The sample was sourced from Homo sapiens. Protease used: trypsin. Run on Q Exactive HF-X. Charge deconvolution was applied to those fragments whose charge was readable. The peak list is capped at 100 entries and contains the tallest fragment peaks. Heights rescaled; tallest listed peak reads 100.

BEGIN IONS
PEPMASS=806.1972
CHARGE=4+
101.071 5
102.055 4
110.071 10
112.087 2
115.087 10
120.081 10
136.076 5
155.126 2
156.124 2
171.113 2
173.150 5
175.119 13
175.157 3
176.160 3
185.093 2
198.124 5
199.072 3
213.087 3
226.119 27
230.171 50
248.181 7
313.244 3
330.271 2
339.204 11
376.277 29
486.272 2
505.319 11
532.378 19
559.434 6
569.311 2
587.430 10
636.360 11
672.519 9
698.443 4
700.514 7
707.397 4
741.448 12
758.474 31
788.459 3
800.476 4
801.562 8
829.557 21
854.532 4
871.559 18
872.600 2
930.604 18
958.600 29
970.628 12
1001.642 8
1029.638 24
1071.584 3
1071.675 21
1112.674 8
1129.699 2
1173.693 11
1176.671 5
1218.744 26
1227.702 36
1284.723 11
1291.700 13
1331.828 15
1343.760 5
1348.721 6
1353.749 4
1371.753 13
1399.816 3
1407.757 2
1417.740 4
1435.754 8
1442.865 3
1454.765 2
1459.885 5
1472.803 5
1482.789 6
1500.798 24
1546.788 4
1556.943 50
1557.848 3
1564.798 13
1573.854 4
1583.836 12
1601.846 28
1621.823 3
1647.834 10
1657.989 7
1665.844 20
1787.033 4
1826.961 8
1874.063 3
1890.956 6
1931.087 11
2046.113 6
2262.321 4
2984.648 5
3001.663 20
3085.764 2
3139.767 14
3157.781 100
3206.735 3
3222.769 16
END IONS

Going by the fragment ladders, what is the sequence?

With m/z 806.1972 and charge 4+, the precursor has a neutral mass of 3220.760 Da.

y series, read from the C-terminus, beginning at water plus a proton (19.018):
y1 175.119: +156.101 = R
y2 532.378: +357.259 = K(+229.16)
y4 758.474: +226.096 = a gap, perhaps E + P
y5 871.559: +113.085 = L/I
y6 970.628: +99.069 = V
y7 1071.675: +101.047 = T
y8 1218.744: +147.069 = F
y9 1331.828: +113.084 = L/I
y10 1459.885: +128.057 = Q
y11 1556.943: +97.058 = P
y12 1657.989: +101.046 = T
y13 1787.033: +129.044 = E
y14 1874.063: +87.030 = S
y15 1931.087: +57.024 = G
y16 2046.113: +115.026 = D
Taking the last y ion from MH+ leaves 1175.65 = a stretch that the mass alone does not identify

b ladder (N-terminus first), start = proton (1.007):
b1 587.430: +586.423 = K(+229.16) with the terminal +229.16
b2 700.514: +113.084 = L/I
b3 829.557: +129.043 = E
b4 958.600: +129.043 = E
b5 1029.638: +71.038 = A
b6 1176.671: +147.033 = M(+15.99)
b7 1291.700: +115.029 = D
b8 1348.721: +57.021 = G
b9 1435.754: +87.033 = S
b10 1564.798: +129.044 = E
b11 1665.844: +101.046 = T
b13 1890.956: +225.112 = a gap, perhaps P + Q

From these steps alone: (+229.16)-K(+229.16)LEEAM(+15.99)DGSETPQLFTVL{226.096}K(+229.16)R. Each L may be isoleucine.

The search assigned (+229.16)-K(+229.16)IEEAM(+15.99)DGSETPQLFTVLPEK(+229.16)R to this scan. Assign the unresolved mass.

226.096 Da is PE, whose residues add up to 226.095.
Peptide mass: 3220.762 Da (calculated).

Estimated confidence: very high
Fragment matches:
imm. Q: 101.071
imm. E: 102.055
imm. R-NH3: 112.087
imm. F: 120.081
y1: 175.119
int PQ-CO: 198.124
int PQ: 226.119
cleaved tag: 230.171
int PQL: 339.204
int PQLF: 486.272
y2: 532.378
a1: 559.434
b1: 587.430
a2: 672.519
b2: 700.514
y4-NH3: 741.448
y4: 758.474
a3: 801.562
b3: 829.557
y5-NH3: 854.532
y5: 871.559
a4: 930.604
b4: 958.600
y6: 970.628
a5: 1001.642
b5: 1029.638
y7: 1071.675
b6-CH4SO: 1112.674
b6: 1176.671
y8: 1218.744
b7-CH4SO: 1227.702
b8-CH4SO: 1284.723
b7: 1291.700
y9: 1331.828
b8: 1348.721
b9-CH4SO: 1371.753
a9: 1407.757
b9-H2O: 1417.740
b9: 1435.754
y10-NH3: 1442.865
y10: 1459.885
b10-CH4SO: 1500.798
b10-H2O: 1546.788
y11: 1556.943
b10: 1564.798
b11-CH4SO: 1601.846
b11-H2O: 1647.834
y12: 1657.989
b11: 1665.844
y13: 1787.033
b13-CH4SO: 1826.961
y14: 1874.063
b13: 1890.956
y15: 1931.087
y16: 2046.113